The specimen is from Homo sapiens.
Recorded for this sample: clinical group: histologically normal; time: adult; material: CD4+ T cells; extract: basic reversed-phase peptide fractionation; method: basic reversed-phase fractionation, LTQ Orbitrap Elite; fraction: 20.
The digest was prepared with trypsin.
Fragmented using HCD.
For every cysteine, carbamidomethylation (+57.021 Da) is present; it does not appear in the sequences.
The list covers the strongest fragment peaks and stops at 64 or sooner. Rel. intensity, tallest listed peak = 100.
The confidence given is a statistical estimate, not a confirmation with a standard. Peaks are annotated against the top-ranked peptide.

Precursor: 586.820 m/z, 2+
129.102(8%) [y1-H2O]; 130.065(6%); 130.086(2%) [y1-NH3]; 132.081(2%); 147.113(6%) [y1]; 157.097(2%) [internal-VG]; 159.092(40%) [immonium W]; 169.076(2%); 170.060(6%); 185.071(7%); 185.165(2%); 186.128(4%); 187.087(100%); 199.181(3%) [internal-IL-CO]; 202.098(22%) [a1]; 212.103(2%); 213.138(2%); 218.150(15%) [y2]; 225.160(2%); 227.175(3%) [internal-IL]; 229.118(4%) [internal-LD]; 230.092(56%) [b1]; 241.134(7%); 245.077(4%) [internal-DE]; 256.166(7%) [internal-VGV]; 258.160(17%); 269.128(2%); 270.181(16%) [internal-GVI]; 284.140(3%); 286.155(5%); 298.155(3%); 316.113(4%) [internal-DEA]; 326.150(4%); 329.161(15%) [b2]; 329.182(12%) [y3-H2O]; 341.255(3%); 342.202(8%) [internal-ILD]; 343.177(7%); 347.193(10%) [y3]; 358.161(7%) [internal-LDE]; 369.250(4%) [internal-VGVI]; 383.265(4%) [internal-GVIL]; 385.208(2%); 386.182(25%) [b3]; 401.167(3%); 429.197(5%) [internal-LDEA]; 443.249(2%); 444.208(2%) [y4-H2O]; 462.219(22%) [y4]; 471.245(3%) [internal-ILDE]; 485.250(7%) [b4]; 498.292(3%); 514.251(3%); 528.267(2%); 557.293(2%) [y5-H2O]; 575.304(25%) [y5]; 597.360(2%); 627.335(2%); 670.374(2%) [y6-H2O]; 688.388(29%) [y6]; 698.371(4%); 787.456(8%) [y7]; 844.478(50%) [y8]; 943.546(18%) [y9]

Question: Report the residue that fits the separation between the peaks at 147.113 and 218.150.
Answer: The spacing comes out at 71.037. That corresponds to alanine (A), residue mass 71.037.

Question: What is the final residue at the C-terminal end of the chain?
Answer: Lysine, K.

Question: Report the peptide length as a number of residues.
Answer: A total of 10 residues.

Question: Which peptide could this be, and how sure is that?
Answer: [Carbamyl]-WVGVILDEAK
Reliability: near certain, 99%
Close rivals: nothing close

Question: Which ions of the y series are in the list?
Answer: y1, y2, y3, y4, y5, y6, y7, y8 and y9.

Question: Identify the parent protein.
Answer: Dynactin subunit 1 (DCTN1, Q14203), residues 57 to 66.

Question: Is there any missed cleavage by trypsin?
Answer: The peptide contains none.